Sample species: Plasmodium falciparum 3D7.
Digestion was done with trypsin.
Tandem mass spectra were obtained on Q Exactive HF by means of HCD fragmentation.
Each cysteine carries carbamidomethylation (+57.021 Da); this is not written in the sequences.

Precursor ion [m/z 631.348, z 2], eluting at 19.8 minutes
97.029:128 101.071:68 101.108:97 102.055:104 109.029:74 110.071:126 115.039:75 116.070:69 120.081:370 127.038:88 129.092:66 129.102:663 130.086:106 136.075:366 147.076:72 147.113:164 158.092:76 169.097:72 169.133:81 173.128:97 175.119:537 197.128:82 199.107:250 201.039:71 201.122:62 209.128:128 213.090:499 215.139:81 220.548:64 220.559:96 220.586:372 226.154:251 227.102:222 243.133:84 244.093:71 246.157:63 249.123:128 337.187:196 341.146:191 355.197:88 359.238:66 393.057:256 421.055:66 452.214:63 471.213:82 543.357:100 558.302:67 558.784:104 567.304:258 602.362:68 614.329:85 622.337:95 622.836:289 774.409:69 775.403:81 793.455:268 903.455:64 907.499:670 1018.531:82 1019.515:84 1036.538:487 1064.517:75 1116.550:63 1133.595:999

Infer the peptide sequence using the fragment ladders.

The precursor is at m/z 631.348, its charge is 2+, and its neutral mass is 1260.681 Da.

y series, C-terminal end first, starting from the mass of water plus a proton (19.018):
y1 175.119: +156.101 = R
y2 246.157: +71.038 = A
y3 359.238: +113.081 = L/I
y5 543.357: +184.119 = possibly A + L/I (order not shown)
y7 793.455: +250.098 = possibly S + Y (order not shown)
y8 907.499: +114.044 = N
y9 1036.538: +129.039 = E
y10 1133.595: +97.057 = P
Last y ion to whole peptide (MH+): 128.09 = K

Start at 1.007 (a proton) and follow the b series from the N-terminus:
b2 226.154: +225.147 = possibly K + P (order not shown)
b3 355.197: +129.043 = E
b? 903.455: +548.258 = unidentified residues
Mass difference, last b ion to MH+ minus H2O: 340.22 = unidentified residues

These steps get as far as KPEN[gap 250.098][gap 184.119]LAR, leaving the gaps open. I and L are not distinguished.

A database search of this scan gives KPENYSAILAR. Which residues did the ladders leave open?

Gap 250.098 -> YS (250.095)
Gap 184.119 -> AI (184.121)
Calculated mass 1260.683 Da; observed 1260.681 Da.

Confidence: almost certain, 99%
Marked peaks: 101.108 [a_1]; 102.055 [immonium E]; 136.075 [immonium Y]; 158.092 [y_1-NH3]; 175.119 [y_1]; 199.107 [int. PE-CO]; 209.128 [b_2-NH3]; 226.154 [b_2]; 227.102 [int. PE]; 244.093 [int. EN]; 246.157 [y_2]; 337.187 [b_3-H2O]; 341.146 [int. PEN]; 355.197 [b_3]; 359.238 [y_3]; 452.214 [b_4-NH3]; 543.357 [y_5]; 558.302 [y_10-H2O++]; 558.784 [y_10-NH3++]; 567.304 [y_10++]; 622.337 [p-H2O++]; 622.836 [p-NH3++]; 793.455 [y_7]; 903.455 [b_8]; 907.499 [y_8]; 1018.531 [y_9-H2O]; 1019.515 [y_9-NH3]; 1036.538 [y_9]; 1133.595 [y_10]